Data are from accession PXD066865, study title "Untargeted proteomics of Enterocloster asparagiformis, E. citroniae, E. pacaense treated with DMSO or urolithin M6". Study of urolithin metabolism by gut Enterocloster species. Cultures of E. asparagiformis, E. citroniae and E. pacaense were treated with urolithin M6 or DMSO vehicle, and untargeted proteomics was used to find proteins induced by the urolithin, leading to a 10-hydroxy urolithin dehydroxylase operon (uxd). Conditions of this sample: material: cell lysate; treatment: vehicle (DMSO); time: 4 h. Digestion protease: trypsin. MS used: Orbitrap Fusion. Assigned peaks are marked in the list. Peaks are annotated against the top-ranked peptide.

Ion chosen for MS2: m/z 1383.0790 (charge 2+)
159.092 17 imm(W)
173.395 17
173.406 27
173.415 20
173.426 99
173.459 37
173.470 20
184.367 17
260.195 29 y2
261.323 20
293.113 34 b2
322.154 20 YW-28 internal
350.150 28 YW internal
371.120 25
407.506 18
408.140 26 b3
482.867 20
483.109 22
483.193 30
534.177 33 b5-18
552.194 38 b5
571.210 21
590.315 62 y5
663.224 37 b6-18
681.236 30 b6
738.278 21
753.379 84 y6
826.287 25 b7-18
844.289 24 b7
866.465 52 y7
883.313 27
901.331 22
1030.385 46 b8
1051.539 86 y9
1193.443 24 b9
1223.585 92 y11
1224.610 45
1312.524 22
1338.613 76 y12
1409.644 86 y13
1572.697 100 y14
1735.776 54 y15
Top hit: YEDGSEYWYYADGDGQIYSNEIK (0.99)
PTMs: none
Intensity explained: 67%
Backbone bonds with an ion: 15 of 22
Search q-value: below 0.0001
Neutral mass: 2764.143 Da